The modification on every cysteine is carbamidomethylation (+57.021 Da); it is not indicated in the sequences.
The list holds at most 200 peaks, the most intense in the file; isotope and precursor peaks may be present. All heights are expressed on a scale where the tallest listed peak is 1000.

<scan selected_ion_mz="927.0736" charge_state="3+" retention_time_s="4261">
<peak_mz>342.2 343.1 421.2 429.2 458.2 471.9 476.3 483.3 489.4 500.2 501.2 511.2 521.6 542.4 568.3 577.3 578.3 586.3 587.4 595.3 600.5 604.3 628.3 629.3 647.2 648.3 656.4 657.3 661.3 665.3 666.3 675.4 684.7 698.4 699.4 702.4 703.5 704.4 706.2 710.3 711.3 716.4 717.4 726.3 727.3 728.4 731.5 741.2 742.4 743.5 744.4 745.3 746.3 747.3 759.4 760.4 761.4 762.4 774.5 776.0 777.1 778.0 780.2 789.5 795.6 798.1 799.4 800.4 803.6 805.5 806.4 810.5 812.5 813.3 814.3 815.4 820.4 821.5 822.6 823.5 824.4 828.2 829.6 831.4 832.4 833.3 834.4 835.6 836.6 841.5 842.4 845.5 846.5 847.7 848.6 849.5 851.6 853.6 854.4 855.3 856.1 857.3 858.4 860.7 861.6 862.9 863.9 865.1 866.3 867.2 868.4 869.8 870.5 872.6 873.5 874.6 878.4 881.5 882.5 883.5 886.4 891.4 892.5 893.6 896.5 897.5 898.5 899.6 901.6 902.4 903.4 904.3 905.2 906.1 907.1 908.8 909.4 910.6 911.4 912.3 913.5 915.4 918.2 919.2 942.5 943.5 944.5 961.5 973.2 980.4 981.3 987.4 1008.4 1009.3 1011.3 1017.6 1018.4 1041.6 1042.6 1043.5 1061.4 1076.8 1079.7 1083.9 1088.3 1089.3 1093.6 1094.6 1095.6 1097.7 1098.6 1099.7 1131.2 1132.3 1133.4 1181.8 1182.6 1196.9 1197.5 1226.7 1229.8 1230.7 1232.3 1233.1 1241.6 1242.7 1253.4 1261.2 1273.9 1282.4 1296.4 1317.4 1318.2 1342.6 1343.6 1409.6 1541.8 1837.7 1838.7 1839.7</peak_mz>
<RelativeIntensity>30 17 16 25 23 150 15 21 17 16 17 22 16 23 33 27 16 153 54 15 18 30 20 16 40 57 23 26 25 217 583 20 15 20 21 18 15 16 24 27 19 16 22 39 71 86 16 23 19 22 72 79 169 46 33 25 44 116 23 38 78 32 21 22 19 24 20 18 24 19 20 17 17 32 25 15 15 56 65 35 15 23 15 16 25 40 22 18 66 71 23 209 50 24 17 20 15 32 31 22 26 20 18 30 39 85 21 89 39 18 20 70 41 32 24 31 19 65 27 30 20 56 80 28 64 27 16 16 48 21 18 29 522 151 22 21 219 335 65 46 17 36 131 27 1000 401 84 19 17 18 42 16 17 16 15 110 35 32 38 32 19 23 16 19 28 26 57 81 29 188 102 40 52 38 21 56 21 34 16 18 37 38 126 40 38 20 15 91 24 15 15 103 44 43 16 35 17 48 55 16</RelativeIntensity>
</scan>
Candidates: {"AGDGKLCSDIDECEMGVPVCPPASSK": 0.90}
Monoisotopic mass: 2778.1969 Da; Error: +0.7 ppm; Cleavages seen: 9 of 25; Protein match: Pro-epidermal growth factor (EGF, P01133); Organism: Homo sapiens
Peak assignments: 429.2 -> b_5+ | 471.9 -> y_9++ | 542.4 -> b_6+ | 568.3 -> y_6-H2O+ | 586.3 -> y_6+ | 587.4 -> y_6+ iso1 | 728.4 -> y_7-H2O+ | 746.3 -> y_7+ | 747.3 -> y_7+ iso1 | 845.5 -> y_8+ | 846.5 -> y_8+ iso1 | 904.3 -> b_9+ | 910.6 -> b_17-H2O++ | 942.5 -> y_9+ | 943.5 -> y_9+ iso1 | 1017.6 -> b_10+ or b_19++ | 1041.6 -> y_10+ | 1097.7 -> b_20++ | 1098.6 -> y_11+ | 1099.7 -> y_11+ iso1 | 1317.4 -> b_25++ or y_24-H2O++ | 1837.7 -> b_17+ | 1838.7 -> b_17+ iso1

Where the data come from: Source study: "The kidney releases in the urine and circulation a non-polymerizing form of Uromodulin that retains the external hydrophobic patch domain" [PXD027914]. The sample is from Homo sapiens. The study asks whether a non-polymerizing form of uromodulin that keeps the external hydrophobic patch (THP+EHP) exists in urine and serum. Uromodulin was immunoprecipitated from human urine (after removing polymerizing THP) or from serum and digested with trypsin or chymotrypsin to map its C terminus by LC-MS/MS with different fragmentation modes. The digesting enzyme was chymotrypsin. Fragmentation technique: CID. Low-resolution MS/MS; allow 0.5 m/z on fragment masses.